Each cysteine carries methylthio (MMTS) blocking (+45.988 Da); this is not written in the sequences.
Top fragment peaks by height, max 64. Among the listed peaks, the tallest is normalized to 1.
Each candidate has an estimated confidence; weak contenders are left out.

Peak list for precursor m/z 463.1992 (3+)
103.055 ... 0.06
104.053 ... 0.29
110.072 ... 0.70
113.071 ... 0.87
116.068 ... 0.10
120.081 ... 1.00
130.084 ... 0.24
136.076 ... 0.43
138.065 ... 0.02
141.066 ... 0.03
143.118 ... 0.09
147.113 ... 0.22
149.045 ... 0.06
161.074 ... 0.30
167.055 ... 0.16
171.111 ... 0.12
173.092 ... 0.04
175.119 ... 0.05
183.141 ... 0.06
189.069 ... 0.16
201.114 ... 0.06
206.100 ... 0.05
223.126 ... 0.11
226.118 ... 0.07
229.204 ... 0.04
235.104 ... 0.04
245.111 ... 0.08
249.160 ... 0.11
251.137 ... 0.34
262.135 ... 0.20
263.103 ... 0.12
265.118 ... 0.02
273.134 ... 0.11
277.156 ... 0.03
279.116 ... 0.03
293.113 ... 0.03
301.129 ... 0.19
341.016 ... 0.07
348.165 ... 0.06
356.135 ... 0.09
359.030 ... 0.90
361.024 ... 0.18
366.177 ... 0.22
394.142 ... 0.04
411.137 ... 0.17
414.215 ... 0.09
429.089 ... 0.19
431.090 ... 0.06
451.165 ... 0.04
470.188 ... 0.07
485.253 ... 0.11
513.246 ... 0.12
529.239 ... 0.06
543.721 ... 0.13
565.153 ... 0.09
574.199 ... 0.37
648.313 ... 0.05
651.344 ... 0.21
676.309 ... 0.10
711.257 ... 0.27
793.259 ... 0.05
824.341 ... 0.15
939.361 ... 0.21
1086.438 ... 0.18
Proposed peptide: LGMFDLHYCDK (confident)
Modifications: only the fixed ones
Calculated mass: 1386.5771 Da
Precursor mass error: -0.9 ppm
Intensity explained: 58%
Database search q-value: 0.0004
Protein's organism: Bos taurus
Residues the ladder does not order: L1-G2, C9-D10
Marked peaks: 147.113: y1; 411.137: y3; 574.199: y4; 711.257: y5; 356.135: y5^2; 824.341: y6; 939.361: y7; 470.188: y7^2; 1086.438: y8; 543.721: y8^2; 171.111: b2; 130.084: y1-17; 245.111: y2-17; 143.118: a2; 161.074: internal-GM-28; 189.069: internal-GM; 263.103: internal-FD; 273.134: internal-HY-28; 279.116: internal-MF; 301.129: internal-HY; 366.177: internal-DLH; 394.142: internal-MFD; 414.215: internal-LHY; 451.165: internal-GMFD; 513.246: internal-FDLH; 529.239: internal-DLHY; 565.153: internal-HYCD; 104.053: imm(M); 110.072: imm(H); 120.081: imm(F); 136.076: imm(Y)

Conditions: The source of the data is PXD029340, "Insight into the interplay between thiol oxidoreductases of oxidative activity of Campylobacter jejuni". Sample species: Campylobacter jejuni subsp. jejuni 81116. Recorded for this sample: strain: 81116; genome: CP000814; material: cells; extract: periplasmic proteins (osmotic shock, TCA precipitation); medium: BHI with 5% fetal bovine serum; time: 16-18 h; setting: microaerobic, 37 °C. Digestion enzyme: trypsin. The instrument was Q Exactive.